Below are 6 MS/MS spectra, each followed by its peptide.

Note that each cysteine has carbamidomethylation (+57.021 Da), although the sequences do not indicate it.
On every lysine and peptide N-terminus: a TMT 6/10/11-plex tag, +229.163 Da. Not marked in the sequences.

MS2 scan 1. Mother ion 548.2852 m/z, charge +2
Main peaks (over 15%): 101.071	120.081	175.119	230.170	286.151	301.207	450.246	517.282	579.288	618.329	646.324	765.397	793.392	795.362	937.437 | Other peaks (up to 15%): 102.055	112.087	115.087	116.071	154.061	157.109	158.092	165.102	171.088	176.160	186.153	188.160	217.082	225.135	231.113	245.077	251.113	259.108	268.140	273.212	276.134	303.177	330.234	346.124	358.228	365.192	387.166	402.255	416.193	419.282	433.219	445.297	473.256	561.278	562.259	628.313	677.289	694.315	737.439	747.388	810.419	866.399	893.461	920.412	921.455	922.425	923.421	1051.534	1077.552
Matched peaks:
ion	m/z
y1 +R	175.119
y2 +Q	303.177
y3 +F	450.246
y4 +E	579.288
y5 +D	694.315
y6 +T	795.362
b1 +A	301.207
b2 +T	402.255
b3 +D	517.282
b4 +E	646.324
b5 +F	793.392
b6 +Q	921.455
y1-H2O	157.109
y1-NH3	158.092
y2-NH3	286.151
y3-NH3	433.219
y4-H2O	561.278
y4-NH3	562.259
y5-NH3	677.289
b4-H2O	628.313
a1	273.212
a4	618.329
a5	765.397
a6	893.461
internal-TD	217.082
internal-DE	245.077
internal-FQ	276.134
internal-TDE	346.124
Imm-Q	101.071
Imm-E	102.055
Imm-R-NH3	112.087
Imm-F	120.081
whole tag	230.170
Likeliest peptide: ATDEFQR
Estimated confidence: 99%
Lower-ranked matches: none

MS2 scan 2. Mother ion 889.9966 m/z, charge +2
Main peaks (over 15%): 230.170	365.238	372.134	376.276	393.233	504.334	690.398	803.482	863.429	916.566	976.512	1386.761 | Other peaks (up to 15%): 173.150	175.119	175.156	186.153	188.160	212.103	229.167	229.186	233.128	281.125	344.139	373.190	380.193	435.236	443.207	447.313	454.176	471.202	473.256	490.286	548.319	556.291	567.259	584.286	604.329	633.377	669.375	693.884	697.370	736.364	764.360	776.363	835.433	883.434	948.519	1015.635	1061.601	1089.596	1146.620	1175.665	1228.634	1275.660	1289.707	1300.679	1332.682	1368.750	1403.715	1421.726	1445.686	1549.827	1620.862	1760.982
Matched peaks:
ion	m/z
y1 +K	376.276
y2 +A	447.313
y3 +G	504.334
y4 +E	633.377
y5 +G	690.398
y6 +L	803.482
y7 +L	916.566
y8 +V	1015.635
y9 +C	1175.665
y10 +N	1289.707
y11 +P	1386.761
y11^2	693.884
b1 +Y	393.233
b2 +P	490.286
b3 +N	604.329
b4 +C	764.360
b5 +V	863.429
b6 +L	976.512
b7 +L	1089.596
b8 +G	1146.620
b9 +E	1275.660
b10 +G	1332.682
b11 +A	1403.715
y11-H2O	1368.750
a1	365.238
a4	736.364
a5	835.433
a6	948.519
a7	1061.601
internal-PN	212.103
internal-PNC	372.134
internal-CVL	373.190
internal-PNCV	471.202
internal-PNCVL	584.286
internal-PNCVLL	697.370
whole tag	230.170
Likeliest peptide: YPNCVLLGEGAK
Estimated confidence: 99%
Lower-ranked matches: none

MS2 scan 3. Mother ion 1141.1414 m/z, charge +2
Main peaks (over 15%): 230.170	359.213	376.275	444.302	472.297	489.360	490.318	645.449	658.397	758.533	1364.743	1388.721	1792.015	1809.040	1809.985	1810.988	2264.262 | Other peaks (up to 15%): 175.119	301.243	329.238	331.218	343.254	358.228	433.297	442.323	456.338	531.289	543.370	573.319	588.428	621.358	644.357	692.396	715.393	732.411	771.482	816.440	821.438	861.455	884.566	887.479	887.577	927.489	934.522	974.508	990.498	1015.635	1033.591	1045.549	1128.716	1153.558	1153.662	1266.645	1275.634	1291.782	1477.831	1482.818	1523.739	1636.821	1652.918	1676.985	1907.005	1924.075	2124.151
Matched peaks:
ion	m/z
y1 +K	376.275
y2 +L	489.360
y3 +V	588.428
y4 +G	645.449
y5 +I	758.533
y6 +E	887.577
y7 +Q	1015.635
y8 +L	1128.716
y9 +Y	1291.782
y13	1809.985
b1 +E	359.213
b2 +I	472.297
b4 +PY	732.411
b5 +E	861.455
b6 +E	990.498
b7 +Y	1153.558
b8 +L	1266.645
b10 +QE	1523.739
b11 +I	1636.821
a1	331.218
a2	444.302
whole tag	230.170
Likeliest peptide: EIPYEEYLQEIGVLK
Estimated confidence: 99%
Lower-ranked matches: none

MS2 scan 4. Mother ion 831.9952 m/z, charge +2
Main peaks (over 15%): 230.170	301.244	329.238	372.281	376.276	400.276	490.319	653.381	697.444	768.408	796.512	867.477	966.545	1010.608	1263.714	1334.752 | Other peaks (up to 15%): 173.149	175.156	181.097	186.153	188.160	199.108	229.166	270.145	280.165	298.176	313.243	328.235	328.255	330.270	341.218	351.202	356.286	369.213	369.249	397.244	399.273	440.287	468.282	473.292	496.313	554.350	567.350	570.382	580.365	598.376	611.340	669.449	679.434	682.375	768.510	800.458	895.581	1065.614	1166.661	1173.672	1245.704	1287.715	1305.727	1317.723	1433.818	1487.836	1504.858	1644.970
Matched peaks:
ion	m/z
y1 +K	376.276
y2 +N	490.319
y3 +Y	653.381
y4 +D	768.408
y5 +V	867.477
y6 +V	966.545
y7 +V	1065.614
y8 +T	1166.661
y9 +P	1263.714
y10 +A	1334.752
b1 +V	329.238
b2 +A	400.276
b4 +PT	598.376
b5 +V	697.444
b6 +V	796.512
b7 +V	895.581
b8 +D	1010.608
b9 +Y	1173.672
b10 +N	1287.715
y2-NH3	473.292
y9-H2O	1245.704
y10-NH3	1317.723
b4-H2O	580.365
b5-H2O	679.434
a1	301.244
a2	372.281
a4	570.382
a5	669.449
internal-PT-H2O	181.097
internal-PT	199.108
internal-APT	270.145
internal-PTV-H2O	280.165
internal-PTV	298.176
internal-APTV	369.213
internal-PTVV	397.244
internal-PTVVV	496.313
internal-PTVVVD	611.340
whole tag	230.170
Likeliest peptide: VAPTVVVDYNK
Estimated confidence: 99%
Lower-ranked matches: none

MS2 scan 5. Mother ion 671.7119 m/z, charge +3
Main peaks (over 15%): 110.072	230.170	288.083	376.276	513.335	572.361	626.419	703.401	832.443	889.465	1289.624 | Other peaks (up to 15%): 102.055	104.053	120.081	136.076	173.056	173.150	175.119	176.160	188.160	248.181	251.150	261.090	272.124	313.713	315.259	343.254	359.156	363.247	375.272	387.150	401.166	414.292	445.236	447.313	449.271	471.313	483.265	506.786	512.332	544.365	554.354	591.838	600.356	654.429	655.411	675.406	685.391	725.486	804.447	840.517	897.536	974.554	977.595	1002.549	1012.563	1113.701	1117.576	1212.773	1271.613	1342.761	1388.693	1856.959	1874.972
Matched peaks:
ion	m/z
y1 +K	376.276
y2 +H	513.335
y3 +I	626.419
y3^2	313.713
y4 +V	725.486
y4^2	363.247
y5 +D	840.517
y6 +G	897.536
y6^2	449.271
b1 +L	343.254
b2 +A	414.292
b3 +G	471.313
b4 +T	572.361
b5 +M	703.401
b6 +E	832.443
b7 +G	889.465
b8 +L	1002.549
b4-H2O	554.354
b5-H2O	685.391
b11-NH3	1271.613
a1	315.259
a4	544.365
a5	675.406
a6	804.447
a8	974.554
internal-GD	173.056
internal-IH	251.150
internal-ME	261.090
internal-GDV	272.124
Imm-E	102.055
Imm-M	104.053
Imm-H	110.072
whole tag	230.170
Likeliest peptide: LAGTMEGLNGDVIHK
Estimated confidence: 99%
Lower-ranked matches: none

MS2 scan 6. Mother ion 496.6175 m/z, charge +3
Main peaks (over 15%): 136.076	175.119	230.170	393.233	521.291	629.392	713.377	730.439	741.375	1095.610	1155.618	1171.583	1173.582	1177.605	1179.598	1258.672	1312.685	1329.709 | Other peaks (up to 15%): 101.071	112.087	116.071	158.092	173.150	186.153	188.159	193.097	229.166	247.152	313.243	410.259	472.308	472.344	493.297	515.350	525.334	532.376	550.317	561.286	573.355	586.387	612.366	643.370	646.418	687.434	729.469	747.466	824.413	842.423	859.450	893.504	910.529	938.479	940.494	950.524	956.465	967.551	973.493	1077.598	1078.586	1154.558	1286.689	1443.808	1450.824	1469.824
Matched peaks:
ion	m/z
y1 +R	175.119
y2 +K	532.376
y3 +N	646.418
y4 +T	747.466
y5 +Y	910.529
y6 +G	967.551
y7 +Q	1095.610
b1 +Y	393.233
b2 +Q	521.291
b4 +GY	741.375
b5 +T	842.423
b6 +N	956.465
y1-NH3	158.092
y2-NH3	515.350
y3-NH3	629.392
y4-NH3	730.439
y5-NH3	893.504
y6-NH3	950.524
y7-H2O	1077.598
y7-NH3	1078.586
b3-NH3	561.286
b5-H2O	824.413
a2	493.297
a3	550.317
a4	713.377
internal-NK	472.308
internal-TNK	573.355
Imm-Q	101.071
Imm-R-NH3	112.087
Imm-Y	136.076
whole tag	230.170
Likeliest peptide: YQGYTNKR
Estimated confidence: 99%
Lower-ranked matches: none

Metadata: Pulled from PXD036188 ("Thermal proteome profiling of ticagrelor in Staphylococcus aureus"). The sample comes from Staphylococcus aureus. Two-dimensional thermal proteome profiling (temperature and ticagrelor concentration) was used to find proteins whose stability or abundance changes when Staphylococcus aureus lysate or live cells are exposed to the antiplatelet drug ticagrelor. This was part of a study of drug combinations in Gram-positive bacteria, where ticagrelor synergised with cationic antibiotics. The proteins were cleaved with trypsin. The peptides were measured on Q Exactive.